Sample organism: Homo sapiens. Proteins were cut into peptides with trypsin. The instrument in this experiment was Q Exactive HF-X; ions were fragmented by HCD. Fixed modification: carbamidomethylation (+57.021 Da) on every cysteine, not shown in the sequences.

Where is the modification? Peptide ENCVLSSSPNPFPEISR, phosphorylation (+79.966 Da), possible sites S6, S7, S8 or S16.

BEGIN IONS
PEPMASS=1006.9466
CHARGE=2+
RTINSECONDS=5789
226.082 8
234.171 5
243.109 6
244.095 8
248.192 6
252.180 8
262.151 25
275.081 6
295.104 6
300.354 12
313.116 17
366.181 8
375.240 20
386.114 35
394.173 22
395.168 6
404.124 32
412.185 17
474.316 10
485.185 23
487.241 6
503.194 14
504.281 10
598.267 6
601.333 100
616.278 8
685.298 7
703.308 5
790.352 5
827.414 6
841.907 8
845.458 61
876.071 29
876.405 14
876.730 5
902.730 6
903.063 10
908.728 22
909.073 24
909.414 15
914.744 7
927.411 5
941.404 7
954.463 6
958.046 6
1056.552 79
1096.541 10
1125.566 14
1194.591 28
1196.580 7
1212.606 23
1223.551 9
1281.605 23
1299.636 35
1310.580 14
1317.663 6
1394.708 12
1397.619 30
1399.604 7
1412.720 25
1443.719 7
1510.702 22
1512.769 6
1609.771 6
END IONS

S8, not S7, is consistent with b7 at 790.352 and y10 at 1223.551. There is a fit between b7 at 790.352, y10 at 1223.551 and y11 at 1310.580 and S8, and none between b7 at 790.352, y10 at 1223.551 and y11 at 1310.580 and S6. Putting the modification on S8 matches y5 at 601.333, y7 at 845.458 and y9 at 1056.552; putting it on S16 does not. So it is S8: ENCVLSSS[Phospho]PNPFPEISR.

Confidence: high
Fragment matches:
- 262.151: y2 +SR
- 375.240: y3 +I
- 504.281: y4 +E
- 601.333: y5 +P
- 845.458: y7 +PF
- 1056.552: y9 +PN
- 1223.551: y10 +S[Phospho]
- 1310.580: y11 +S
- 1397.619: y12 +S
- 1510.702: y13 +L
- 1609.771: y14 +V
- 244.095: b2 +EN
- 404.124: b3 +C
- 503.194: b4 +V
- 616.278: b5 +L
- 703.308: b6 +S
- 790.352: b7 +S
- 1125.566: y10-H3PO4
- 1212.606: y11-H3PO4
- 1299.636: y12-H3PO4
- 1412.720: y13-H3PO4
- 876.405: y15-H2O^2+
- 226.082: b2-H2O
- 386.114: b3-H2O
- 485.185: b4-H2O
- 598.267: b5-H2O
- 685.298: b6-H2O
- 275.081: internal NC